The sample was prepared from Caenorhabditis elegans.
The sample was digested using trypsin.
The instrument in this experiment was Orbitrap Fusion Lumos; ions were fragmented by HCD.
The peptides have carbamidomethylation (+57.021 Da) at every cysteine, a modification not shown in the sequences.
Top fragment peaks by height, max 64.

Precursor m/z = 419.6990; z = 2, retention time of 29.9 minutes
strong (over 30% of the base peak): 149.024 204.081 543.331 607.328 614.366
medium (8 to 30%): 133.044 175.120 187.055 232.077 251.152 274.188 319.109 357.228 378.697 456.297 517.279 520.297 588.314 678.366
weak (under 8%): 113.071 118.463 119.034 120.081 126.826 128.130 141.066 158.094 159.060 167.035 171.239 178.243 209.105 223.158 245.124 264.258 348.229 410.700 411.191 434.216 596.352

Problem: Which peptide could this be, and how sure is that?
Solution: CASVM[Oxidation]VR, probability 0.99

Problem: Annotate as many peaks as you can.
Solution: y1+ = 175.12, y2+ = 274.19, y4+ = 520.30, y5+ = 607.33, y6+ = 678.37, b2+ = 232.08, b3+ = 319.11, y1-NH3+ = 158.09, y3-CH4SO+ = 357.23, y4-CH4SO+ = 456.30, y5-CH4SO+ = 543.33, y6-CH4SO+ = 614.37, a1+ = 133.04, a2+ = 204.08, p-H2O++ = 410.70, p-NH3++ = 411.19

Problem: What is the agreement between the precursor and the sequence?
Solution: A theoretical m/z of 419.6991 puts the error at -0.3 ppm.